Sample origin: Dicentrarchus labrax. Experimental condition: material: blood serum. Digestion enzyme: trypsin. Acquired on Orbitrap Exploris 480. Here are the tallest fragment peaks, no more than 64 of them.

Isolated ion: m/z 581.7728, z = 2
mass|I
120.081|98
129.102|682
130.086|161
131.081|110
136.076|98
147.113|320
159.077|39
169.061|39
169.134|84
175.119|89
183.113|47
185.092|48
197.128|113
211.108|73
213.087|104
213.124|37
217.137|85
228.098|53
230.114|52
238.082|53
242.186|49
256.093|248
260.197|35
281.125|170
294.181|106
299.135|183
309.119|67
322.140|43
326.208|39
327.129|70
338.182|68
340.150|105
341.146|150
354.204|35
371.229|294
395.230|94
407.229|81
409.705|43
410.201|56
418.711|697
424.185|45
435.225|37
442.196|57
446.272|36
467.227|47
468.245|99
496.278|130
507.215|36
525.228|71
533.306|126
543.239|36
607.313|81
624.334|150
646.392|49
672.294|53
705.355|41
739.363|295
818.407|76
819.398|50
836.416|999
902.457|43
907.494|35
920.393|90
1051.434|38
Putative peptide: [Gln->pyro-Glu]-QGSAPDQTTFK
Confidence: high
Calculated monoisotopic mass: 1161.5302 Da | Precursor error: +0.7 ppm | Protein: Complement component 6, duplicate 2 (LOC127370008, A0A8C4NZE6) | Position in protein: 560-570 | Measured neutral mass: 1161.531 Da | Order taken from the database: Q1-G2
Fragment ions: {"y1": 147.11, "y2": 294.18, "y3": 395.23, "y4": 496.28, "y5": 624.33, "y6": 739.36, "y7": 836.42, "y7^2": 418.71, "b2": 169.06, "b3": 256.09, "b4": 327.13, "b5": 424.19, "y1-H2O": 129.10, "y1-NH3": 130.09, "y5-NH3": 607.31, "y7-H2O": 818.41, "y7-H2O^2": 409.71, "y7-NH3^2": 410.20, "b3-H2O": 238.08, "b4-H2O": 309.12, "a3": 228.10, "a4": 299.14, "internal-SA-CO": 131.08, "internal-SA": 159.08, "internal-PD-CO": 185.09, "internal-PD": 213.09, "internal-QT": 230.11, "internal-PDQ": 341.15, "internal-PDQT": 442.20, "internal-PDQTT": 543.24, "imm. F": 120.08}